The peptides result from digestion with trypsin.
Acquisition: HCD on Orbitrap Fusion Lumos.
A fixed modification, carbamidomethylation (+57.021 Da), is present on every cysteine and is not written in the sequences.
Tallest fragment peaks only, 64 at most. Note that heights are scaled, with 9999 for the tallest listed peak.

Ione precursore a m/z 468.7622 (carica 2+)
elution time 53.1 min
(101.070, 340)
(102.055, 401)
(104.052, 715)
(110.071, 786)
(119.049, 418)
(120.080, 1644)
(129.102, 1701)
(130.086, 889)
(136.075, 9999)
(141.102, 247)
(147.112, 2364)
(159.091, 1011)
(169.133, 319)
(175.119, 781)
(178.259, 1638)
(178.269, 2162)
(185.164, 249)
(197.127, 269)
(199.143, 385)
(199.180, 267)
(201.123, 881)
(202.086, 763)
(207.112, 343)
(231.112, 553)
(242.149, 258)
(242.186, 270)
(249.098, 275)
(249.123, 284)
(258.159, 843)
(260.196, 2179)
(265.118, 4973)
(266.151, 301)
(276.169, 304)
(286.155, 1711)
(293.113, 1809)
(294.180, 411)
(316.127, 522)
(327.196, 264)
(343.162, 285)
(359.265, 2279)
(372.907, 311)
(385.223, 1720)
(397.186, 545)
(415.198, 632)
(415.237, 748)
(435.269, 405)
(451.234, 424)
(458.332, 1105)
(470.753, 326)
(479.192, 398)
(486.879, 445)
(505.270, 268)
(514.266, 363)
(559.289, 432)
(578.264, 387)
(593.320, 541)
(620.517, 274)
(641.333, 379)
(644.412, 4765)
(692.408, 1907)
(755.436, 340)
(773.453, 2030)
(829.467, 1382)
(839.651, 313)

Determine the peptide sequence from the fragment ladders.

At charge 2+, a precursor m/z of 468.7622 gives a neutral mass of 935.510 Da.

y ladder, starting at 19.018 for water plus a proton, read from the C-terminus:
y1 147.112: +128.094 = K
y2 260.196: +113.084 = L/I
y3 359.265: +99.069 = V
y4 458.332: +99.067 = V
y5 644.412: +186.080 = W
y6 773.453: +129.041 = E
Subtract the last y ion from the whole peptide (MH+): 163.06 = Y

With a proton (1.007) as the starting point, the b ladder from the N-terminus reads:
b2 293.113: +292.106 = a gap that may be E + Y (this step gives no order)
b3 479.192: +186.079 = W
b4 578.264: +99.072 = V
What is left from the last b ion to MH+ less water: 340.24 = a gap that this step does not resolve

The spectrum matches YEWVVIK, whose calculated mass is 935.512 Da. Telling L from I takes more than these masses.

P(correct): 99%
Fragment matches: immonium E (102.055); y1-H2O (129.102); y1-NH3 (130.086); immonium Y (136.075); y1 (147.112); immonium W (159.091); int VV (199.143); int WV-CO (258.159); y2 (260.196); a2 (265.118); int WV (286.155); b2 (293.113); int EW (316.127); y3 (359.265); int WVV (385.223); int EWV-H2O (397.186); int EWV (415.198); y4 (458.332); b3 (479.192); int EWVV (514.266); b4 (578.264); y5 (644.412); y6-H2O (755.436); y6 (773.453)
Probably mixed in: LKGEMMDLQHGSLFLR (4+, m/z 469.49): y1 (175.119); b2 (242.186); y3 (435.269); b5 (559.289); y6 (692.408); y7 (829.467)